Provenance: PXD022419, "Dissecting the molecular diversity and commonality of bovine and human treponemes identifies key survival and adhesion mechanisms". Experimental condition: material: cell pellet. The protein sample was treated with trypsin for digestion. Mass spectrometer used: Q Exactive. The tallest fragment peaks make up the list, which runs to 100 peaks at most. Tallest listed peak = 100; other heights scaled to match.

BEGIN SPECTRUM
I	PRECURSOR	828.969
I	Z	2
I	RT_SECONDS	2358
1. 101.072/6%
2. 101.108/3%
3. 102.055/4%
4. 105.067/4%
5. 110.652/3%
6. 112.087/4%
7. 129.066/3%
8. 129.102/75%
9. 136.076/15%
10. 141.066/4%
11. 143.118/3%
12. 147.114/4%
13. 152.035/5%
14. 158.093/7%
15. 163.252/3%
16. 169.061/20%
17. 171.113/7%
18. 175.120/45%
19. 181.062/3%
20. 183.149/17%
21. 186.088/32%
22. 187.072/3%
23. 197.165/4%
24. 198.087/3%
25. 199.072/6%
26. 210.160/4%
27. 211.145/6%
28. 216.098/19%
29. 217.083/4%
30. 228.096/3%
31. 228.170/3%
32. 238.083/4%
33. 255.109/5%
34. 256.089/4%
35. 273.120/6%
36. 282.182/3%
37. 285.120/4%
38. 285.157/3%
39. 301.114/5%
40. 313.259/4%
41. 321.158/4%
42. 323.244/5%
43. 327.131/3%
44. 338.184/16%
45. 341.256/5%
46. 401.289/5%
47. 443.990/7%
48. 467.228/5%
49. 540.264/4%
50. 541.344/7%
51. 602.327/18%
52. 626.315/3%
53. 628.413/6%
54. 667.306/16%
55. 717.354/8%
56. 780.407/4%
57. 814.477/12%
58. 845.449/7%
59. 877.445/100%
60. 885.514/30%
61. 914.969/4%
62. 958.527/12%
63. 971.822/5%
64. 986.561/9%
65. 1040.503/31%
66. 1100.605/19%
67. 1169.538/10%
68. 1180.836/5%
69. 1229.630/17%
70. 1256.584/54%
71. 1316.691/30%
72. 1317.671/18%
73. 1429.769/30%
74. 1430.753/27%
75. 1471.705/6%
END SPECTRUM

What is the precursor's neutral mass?
1655.923 Da, calculated as (m/z − 1.00728) × 2.

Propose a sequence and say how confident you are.
KVLSENTAGENILIR (secure)

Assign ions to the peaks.
175.12 is y1, 1316.69 is y12, 1429.77 is y13, 885.51 is y8, 1100.61 is y10, 1229.63 is y11, 814.48 is y7, 986.56 is y9, 158.09 is y1-NH3, 211.15 is b2-NH3, 628.41 is y5, 323.24 is b3-H2O, 341.26 is b3, 401.29 is y3, 301.11 is internal GEN, 210.16 is b2-H2O, 102.06 is imm. E, 112.09 is imm. R-NH3, 313.26 is a3, 228.17 is b2, 101.11 is a1
Likely co-fragmented peptide: GQSQSEYPIAEEYR/2 at m/z 828.88, with 186.09 is b2, 273.12 is b3, 338.18 is y2, 467.23 is y3, 667.31 is y5, 877.45 is y7, 1040.50 is y8, 1256.58 is y10